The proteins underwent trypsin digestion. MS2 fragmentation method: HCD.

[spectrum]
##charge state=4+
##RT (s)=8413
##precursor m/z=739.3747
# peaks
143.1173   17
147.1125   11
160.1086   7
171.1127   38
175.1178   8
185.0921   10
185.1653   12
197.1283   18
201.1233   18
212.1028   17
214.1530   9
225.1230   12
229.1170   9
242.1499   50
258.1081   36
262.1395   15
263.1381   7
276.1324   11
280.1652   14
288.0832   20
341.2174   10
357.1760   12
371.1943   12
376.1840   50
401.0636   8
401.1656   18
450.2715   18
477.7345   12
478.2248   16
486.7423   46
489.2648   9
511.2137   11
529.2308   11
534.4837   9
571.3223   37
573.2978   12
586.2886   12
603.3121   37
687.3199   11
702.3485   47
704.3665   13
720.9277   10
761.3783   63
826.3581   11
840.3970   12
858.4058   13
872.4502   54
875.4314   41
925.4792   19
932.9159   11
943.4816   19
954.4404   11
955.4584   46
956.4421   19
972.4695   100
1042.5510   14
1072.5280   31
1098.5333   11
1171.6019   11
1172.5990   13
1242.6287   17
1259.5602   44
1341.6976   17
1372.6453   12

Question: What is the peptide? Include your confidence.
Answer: VAPSIFQELGAEVIQLGDDPNGTNINDK (prob. 0.99)

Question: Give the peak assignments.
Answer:
972.4695 y9
761.3783 y7
872.4502 b8
376.1840 y3
242.1499 internal-IQ
702.3485 internal-PSIFQE
955.4584 y9-NH3
486.7423 y9^2
1259.5602 y12
875.4314 y8
171.1127 b2
603.3121 y5
258.1081 internal-QE
288.0832 internal-GDD
401.1656 internal-LGDD
450.2715 b5-H2O
201.1233 internal-SI
1242.6287 b12
143.1173 a2
212.1028 internal-PN
1341.6976 b13
478.2248 y9-NH3^2
262.1395 y2
1042.5510 b10
704.3665 y6
858.4058 y8-NH3
477.7345 y9-H2O^2
586.2886 y5-NH3
357.1760 internal-GAEV
1372.6453 y13
371.1943 internal-QEL
276.1324 internal-FQ
147.1125 y1
687.3199 y6-NH3
341.2174 internal-VIQ
185.0921 internal-PS
214.1530 internal-IQ-CO
229.1170 internal-EV
489.2648 y4

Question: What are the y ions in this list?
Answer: y1, y2, y3, y4, y5, y6, y7, y8, y9, y12 and y13.